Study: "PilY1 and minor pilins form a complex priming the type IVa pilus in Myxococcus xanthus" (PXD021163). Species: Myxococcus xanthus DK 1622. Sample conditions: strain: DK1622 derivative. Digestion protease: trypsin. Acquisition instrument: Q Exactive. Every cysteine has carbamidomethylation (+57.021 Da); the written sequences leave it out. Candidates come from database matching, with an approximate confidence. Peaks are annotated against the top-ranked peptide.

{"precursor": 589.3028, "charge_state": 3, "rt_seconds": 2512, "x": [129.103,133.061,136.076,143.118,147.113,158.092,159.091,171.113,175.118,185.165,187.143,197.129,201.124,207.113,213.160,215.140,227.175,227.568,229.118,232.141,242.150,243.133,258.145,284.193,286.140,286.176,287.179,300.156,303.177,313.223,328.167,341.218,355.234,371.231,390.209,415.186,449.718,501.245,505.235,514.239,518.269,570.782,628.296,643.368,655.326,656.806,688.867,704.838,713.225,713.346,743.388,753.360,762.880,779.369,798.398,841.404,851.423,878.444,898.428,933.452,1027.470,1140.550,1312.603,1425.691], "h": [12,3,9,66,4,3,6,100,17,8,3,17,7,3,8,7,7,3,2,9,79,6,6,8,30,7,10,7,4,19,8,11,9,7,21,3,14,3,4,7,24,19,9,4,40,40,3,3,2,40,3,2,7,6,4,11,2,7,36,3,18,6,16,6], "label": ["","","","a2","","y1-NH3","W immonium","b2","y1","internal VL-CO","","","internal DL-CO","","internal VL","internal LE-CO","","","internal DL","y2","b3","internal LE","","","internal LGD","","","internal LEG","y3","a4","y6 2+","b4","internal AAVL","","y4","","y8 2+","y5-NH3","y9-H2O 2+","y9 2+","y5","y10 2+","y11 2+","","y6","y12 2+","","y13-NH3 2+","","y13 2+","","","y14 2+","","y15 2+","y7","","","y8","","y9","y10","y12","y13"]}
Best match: VAAVLGDLEGWHQSAGR (0.99)
Theoretical neutral mass: 1764.8907 Da
Precursor mass error: -2.4 ppm
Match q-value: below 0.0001
Protein match: Alpha-2-macroglobulin (MXAN_2974, Q1D840)
Position in protein: 248-264
Organism: Myxococcus xanthus
Precursor neutral mass: 1764.887 Da
Order not fixed by the main ion series: V1-A2